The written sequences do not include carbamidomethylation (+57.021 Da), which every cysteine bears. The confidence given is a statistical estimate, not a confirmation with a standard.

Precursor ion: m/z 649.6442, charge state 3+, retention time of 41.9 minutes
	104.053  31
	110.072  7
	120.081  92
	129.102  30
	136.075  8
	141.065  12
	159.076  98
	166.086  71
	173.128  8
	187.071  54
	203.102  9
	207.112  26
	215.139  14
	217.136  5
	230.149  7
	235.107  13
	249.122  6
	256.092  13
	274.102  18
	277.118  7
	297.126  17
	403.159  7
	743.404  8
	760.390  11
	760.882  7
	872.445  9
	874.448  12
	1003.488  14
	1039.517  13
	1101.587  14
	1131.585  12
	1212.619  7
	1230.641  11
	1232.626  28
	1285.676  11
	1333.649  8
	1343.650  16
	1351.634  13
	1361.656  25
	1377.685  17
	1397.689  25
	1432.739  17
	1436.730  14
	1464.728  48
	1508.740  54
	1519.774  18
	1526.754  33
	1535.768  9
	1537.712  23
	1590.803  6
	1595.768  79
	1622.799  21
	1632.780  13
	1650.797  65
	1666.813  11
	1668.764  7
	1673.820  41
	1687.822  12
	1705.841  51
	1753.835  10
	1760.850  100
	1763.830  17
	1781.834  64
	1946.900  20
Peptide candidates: {"DASFETKESRKEELMF": "almost certain"}
Theoretical neutral mass: 1945.9091 Da
Error: +0.8 ppm
Backbone bonds with an ion: 7 of 15
Source protein: Destrin (Dstn, Q9R0P5)
Protein positions: 86-101
Protein's organism: Mus musculus
Order taken from the database: D1-A2, E5-E8, S9-E13
Fragment ions: 104.053 is immonium M; 120.081 is immonium F; 159.076 is a2; 166.086 is y1; 187.071 is b2; 207.112 is SF-CO internal; 230.149 is TK internal; 235.107 is SF internal; 249.122 is FE-CO internal; 256.092 is b3-H2O; 274.102 is b3; 277.118 is FE internal; 297.126 is y2; 403.159 is b4-H2O; 1039.517 is y8; 1508.740 is y12-H2O; 1526.754 is y12; 1537.712 is b13; 1622.799 is a14; 1632.780 is b14-H2O; 1650.797 is b14; 1673.820 is y13; 1753.835 is a15; 1760.850 is y14; 1763.830 is b15-H2O; 1781.834 is b15

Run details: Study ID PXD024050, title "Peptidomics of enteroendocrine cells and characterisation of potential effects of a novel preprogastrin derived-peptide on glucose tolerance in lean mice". This one is from Mus musculus. The peptides were not produced by a protease digestion step. These spectra were measured on Q Exactive.